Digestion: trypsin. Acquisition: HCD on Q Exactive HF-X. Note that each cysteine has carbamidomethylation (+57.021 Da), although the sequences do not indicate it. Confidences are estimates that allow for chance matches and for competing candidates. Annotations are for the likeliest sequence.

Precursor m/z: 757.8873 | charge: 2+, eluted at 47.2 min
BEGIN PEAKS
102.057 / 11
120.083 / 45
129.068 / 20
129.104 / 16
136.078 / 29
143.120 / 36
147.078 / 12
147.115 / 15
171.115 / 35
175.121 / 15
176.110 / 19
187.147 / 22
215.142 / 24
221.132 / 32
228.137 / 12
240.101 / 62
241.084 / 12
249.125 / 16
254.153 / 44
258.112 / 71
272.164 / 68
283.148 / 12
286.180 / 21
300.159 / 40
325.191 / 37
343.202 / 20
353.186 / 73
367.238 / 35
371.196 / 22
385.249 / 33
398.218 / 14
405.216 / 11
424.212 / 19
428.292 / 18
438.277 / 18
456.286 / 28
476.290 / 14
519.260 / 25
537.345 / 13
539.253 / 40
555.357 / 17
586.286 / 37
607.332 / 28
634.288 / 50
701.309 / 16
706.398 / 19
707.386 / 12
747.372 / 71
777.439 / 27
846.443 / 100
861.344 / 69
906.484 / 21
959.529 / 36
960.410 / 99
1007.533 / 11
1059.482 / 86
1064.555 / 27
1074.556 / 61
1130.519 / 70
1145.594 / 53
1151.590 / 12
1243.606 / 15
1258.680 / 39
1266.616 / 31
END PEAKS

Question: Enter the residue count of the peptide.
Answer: Number of residues: 15.

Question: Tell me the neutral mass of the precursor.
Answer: 1513.760 Da. Working: subtract the proton mass 1.00728 from the m/z, then multiply by 2.

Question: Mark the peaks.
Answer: 147.115 -> y1 | 398.218 -> y4 | 586.286 -> y6 | 701.309 -> y7 | 861.344 -> y8 | 960.410 -> y9 | 1059.482 -> y10 | 1130.519 -> y11 | 1243.606 -> y12 | 171.115 -> b2 | 272.164 -> b3 | 385.249 -> b4 | 456.286 -> b5 | 555.357 -> b6 | 129.104 -> y1-H2O | 254.153 -> b3-H2O | 367.238 -> b4-H2O | 438.277 -> b5-H2O | 537.345 -> b6-H2O | 143.120 -> a2 | 428.292 -> a5 | 286.180 -> internal-TLA

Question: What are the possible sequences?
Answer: GITLAVVCDGMGGHK
Estimated probability: 99%